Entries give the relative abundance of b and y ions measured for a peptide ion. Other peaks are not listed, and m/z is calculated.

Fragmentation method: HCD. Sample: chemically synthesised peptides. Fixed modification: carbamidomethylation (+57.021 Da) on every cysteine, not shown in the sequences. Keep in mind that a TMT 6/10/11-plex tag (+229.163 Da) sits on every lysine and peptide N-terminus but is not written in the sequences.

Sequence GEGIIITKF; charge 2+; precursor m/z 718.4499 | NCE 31
287.192[15] b1
416.234[46] b2
473.256[31] b3
523.344[31] y2
586.340[85] b4
624.392[77] y3
635.910[100] b8++
699.424[92] b5
737.476[77] y4
812.508[69] b6
850.560[62] y5
913.556[31] b7
963.644[8] y6
1020.665[46] y7
1149.708[15] y8

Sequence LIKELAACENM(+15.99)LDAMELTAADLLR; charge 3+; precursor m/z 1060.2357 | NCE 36
175.119[36] y1
288.203[5] y2
343.254[25] b1
401.287[55] y3
407.302[8] b3++
456.338[14] b2
471.823[43] b4++
516.314[14] y4
528.365[29] b5++
563.884[63] b6++
587.351[17] y5
599.402[33] b7++
658.388[18] y6
679.418[33] b8++
743.939[47] b9++
759.436[29] y7
800.960[100] b10++
813.596[10] b3
872.520[49] y8
874.478[33] b11++
931.020[6] b12++
942.639[15] b4
988.534[24] b13++
1001.563[53] y9
1024.052[11] b14++
1055.723[16] b5
1089.572[10] b15++
1126.760[26] b6
1132.603[47] y10
1197.797[24] b7
1203.640[74] y11
1318.667[66] y12
1431.751[27] y13

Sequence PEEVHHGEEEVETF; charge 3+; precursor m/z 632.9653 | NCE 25
166.086[37] y1
267.134[41] y2
396.177[3] y3
479.751[2] b6++
572.783[4] b8++
585.308[2] b3
637.304[6] b9++
684.377[1] b4
701.825[42] b10++
751.360[48] b11++
815.881[100] b12++
821.435[4] b5
866.405[22] b13++
958.494[1] b6

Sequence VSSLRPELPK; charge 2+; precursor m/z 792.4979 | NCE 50
329.239[81] b1
376.276[36] y1
386.748[2] b5++
416.271[67] b2
473.328[74] y2
499.795[3] b7++
503.303[100] b3
586.413[9] y3
616.387[35] b4
772.488[10] b5
812.508[11] y5
869.541[3] b6
998.583[10] b7

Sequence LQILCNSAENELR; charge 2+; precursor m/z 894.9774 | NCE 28
288.203[50] y2
343.254[100] b1
471.313[50] b2
584.397[50] b3

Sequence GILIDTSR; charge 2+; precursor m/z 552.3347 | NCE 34
175.119[25] y1
262.151[3] y2
287.192[8] b1
363.199[100] y3
400.276[16] b2
478.226[5] y4
513.360[29] b3
591.310[4] y5
626.444[19] b4
704.394[10] y6
741.471[88] b5
817.478[5] y7
842.518[8] b6
929.551[8] b7

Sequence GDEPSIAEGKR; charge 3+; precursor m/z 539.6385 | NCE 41
175.119[100] y1
287.192[5] b1
295.203[36] y3++
395.243[3] y5++
402.219[62] b2
451.785[7] y6++
531.261[80] b3
543.827[66] y8++
589.398[8] y3
608.348[28] y9++
628.314[8] b4
665.862[5] y10++
715.346[64] b5
718.441[7] y4
789.478[16] y5
828.430[11] b6
899.467[13] b7
902.562[3] y6
989.594[7] y7
1028.510[13] b8
1086.647[13] y8

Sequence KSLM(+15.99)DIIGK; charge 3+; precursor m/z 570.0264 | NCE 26
294.218[4] b1++
337.734[3] b2++
376.276[5] y1
394.276[15] b3++
433.297[40] y2
467.793[12] b4++
525.307[100] b5++
546.381[45] y3
581.849[48] b6++
587.428[2] b1
638.391[30] b7++
659.465[45] y4
666.902[3] b8++
774.492[8] y5
787.544[1] b3
921.528[4] y6
1034.612[1] y7
1162.691[1] b6

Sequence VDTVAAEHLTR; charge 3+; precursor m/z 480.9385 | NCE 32
175.119[22] y1
263.658[49] y4++
276.167[19] y2
328.180[8] y5++
329.239[6] b1
363.698[16] y6++
389.251[43] y3
399.217[18] y7++
444.266[34] b2
448.751[3] y8++
526.310[58] y4
526.782[9] b8++
545.313[100] b3
583.324[2] b9++
644.382[61] b4
655.352[39] y5
715.419[47] b5
726.389[46] y6
786.456[27] b6
797.426[52] y7
896.495[2] y8
915.498[27] b7
1112.569[2] y10

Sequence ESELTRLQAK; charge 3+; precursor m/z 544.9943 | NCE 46
359.213[32] b1
376.276[43] y1
446.245[28] b2
447.313[52] y2
473.264[6] b6++
529.848[5] y7++
575.287[100] b3
575.371[22] y3
593.835[3] b8++
637.885[7] y9++
789.419[15] b5
1058.604[1] b7

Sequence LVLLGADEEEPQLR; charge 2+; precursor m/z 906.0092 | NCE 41
175.119[37] y1
288.203[8] y2
343.254[100] b1
416.262[2] y3
442.323[74] b2
513.314[68] y4
555.407[40] b3
642.357[12] y5
668.491[12] b4
725.512[8] b5
771.400[7] y6
796.549[3] b6
900.442[17] y7
911.576[8] b7
1015.469[2] y8
1040.619[3] b8
1086.506[2] y9
1143.528[9] y10
1169.661[3] b9
1256.612[6] y11
1298.704[2] b10
1369.696[6] y12
1468.764[4] y13